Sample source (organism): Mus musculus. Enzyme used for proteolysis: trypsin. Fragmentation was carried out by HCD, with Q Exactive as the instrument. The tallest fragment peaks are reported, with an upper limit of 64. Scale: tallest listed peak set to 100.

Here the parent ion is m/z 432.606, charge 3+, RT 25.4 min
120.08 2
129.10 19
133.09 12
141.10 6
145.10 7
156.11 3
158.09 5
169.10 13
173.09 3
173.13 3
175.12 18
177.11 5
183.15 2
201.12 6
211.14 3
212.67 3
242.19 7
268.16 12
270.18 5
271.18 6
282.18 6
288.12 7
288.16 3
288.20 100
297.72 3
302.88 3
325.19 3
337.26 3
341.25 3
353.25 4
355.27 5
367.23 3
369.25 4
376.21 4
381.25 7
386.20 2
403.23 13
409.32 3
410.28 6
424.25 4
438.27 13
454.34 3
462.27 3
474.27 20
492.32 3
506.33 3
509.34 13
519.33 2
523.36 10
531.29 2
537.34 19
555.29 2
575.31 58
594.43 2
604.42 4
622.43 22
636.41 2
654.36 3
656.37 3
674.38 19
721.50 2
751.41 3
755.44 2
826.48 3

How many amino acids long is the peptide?
12 amino acid residues.

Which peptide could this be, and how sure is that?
{"LKLPAVVTADLR": "99%"}

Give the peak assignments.
175.12: y1
288.20: y2
403.23: y3
474.27: y4
575.31: y5
288.16: y5++
674.38: y6
242.19: b2
355.27: b3
523.36: b5
622.43: b6
721.50: b7
158.09: y1-NH3
271.18: y2-NH3
386.20: y3-NH3
656.37: y6-H2O
755.44: y7-H2O
826.48: y8-H2O
462.27: y9-H2O++
337.26: b3-H2O
506.33: b5-NH3
604.42: b6-H2O
594.43: a6
141.10: internal PA-CO
145.10: internal TA-CO
169.10: internal PA
173.09: internal TA
173.13: internal VT-CO
183.15: internal LP-CO
201.12: internal VT
211.14: internal LP
268.16: internal PAV
270.18: internal AVV
282.18: internal LPA
288.12: internal TAD
367.23: internal PAVV
381.25: internal LPAV
410.28: internal KLPA

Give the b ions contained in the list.
b2, b3, b5, b6 and b7.

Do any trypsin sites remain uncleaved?
Missed cleavages: 1; C-terminal to K2.

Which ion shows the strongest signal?
Peak at m/z 288.20, assigned y2: the last 2 residues (LR), charge 1+.

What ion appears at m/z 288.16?
The ion at m/z 288.16 is y5++, corresponding to the last 5 residues (TADLR), charge 2+.